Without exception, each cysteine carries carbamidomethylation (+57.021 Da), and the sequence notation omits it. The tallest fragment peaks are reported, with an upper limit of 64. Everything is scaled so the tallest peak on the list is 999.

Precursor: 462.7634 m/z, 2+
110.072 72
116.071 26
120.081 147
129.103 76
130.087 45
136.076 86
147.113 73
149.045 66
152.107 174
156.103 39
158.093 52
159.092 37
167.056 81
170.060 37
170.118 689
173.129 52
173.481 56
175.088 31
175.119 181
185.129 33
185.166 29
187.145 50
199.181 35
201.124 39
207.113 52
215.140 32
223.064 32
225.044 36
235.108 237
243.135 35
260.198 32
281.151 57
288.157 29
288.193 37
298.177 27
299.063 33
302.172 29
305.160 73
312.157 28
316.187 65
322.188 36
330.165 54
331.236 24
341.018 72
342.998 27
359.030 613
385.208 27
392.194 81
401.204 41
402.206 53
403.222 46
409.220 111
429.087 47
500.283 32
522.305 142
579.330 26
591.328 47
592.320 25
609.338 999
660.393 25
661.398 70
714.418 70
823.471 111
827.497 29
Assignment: TK[hydroxyisobutyryl]SLSFR [0.90]
Calculated monoisotopic mass: 923.5076 Da | Precursor mass error: +5.0 ppm | Matched intensity: 38% | Cleavages seen: 6 of 6 | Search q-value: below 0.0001 | Source protein: Eukaryotic translation initiation factor 3 subunit E (Eif3e, P60229) | Taxon: Mus musculus | Neutral mass: 923.512 Da | Stretches of unproven order: none
Matched peaks:
110.072 72 <none>
116.071 26 <none>
120.081 147 <F immonium>
129.103 76 <none>
130.087 45 <none>
136.076 86 <none>
147.113 73 <none>
149.045 66 <none>
152.107 174 <none>
156.103 39 <none>
158.093 52 <y1-NH3>
159.092 37 <none>
167.056 81 <none>
170.060 37 <none>
170.118 689 <none>
173.129 52 <none>
173.481 56 <none>
175.088 31 <none>
175.119 181 <y1>
185.129 33 <none>
185.166 29 <none>
187.145 50 <none>
199.181 35 <none>
201.124 39 <none>
207.113 52 <none>
215.140 32 <none>
223.064 32 <none>
225.044 36 <none>
235.108 237 <none>
243.135 35 <none>
260.198 32 <none>
281.151 57 <none>
288.157 29 <internal-SLS>
288.193 37 <a2>
298.177 27 <b2-H2O>
299.063 33 <none>
302.172 29 <b5++>
305.160 73 <y2-NH3>
312.157 28 <none>
316.187 65 <b2>
322.188 36 <y2>
330.165 54 <none>
331.236 24 <none>
341.018 72 <none>
342.998 27 <none>
359.030 613 <none>
385.208 27 <b3-H2O>
392.194 81 <y3-NH3>
401.204 41 <none>
402.206 53 <none>
403.222 46 <b3>
409.220 111 <y3>
429.087 47 <none>
500.283 32 <none>
522.305 142 <y4>
579.330 26 <none>
591.328 47 <y5-H2O>
592.320 25 <none>
609.338 999 <y5>
660.393 25 <none>
661.398 70 <none>
714.418 70 <none>
823.471 111 <y6>
827.497 29 <none>

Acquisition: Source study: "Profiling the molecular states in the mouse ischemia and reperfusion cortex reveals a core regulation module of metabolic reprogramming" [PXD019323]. The sample under study is from Mus musculus. Digest: trypsin. Instrument = Q Exactive Plus; fragmentation = HCD.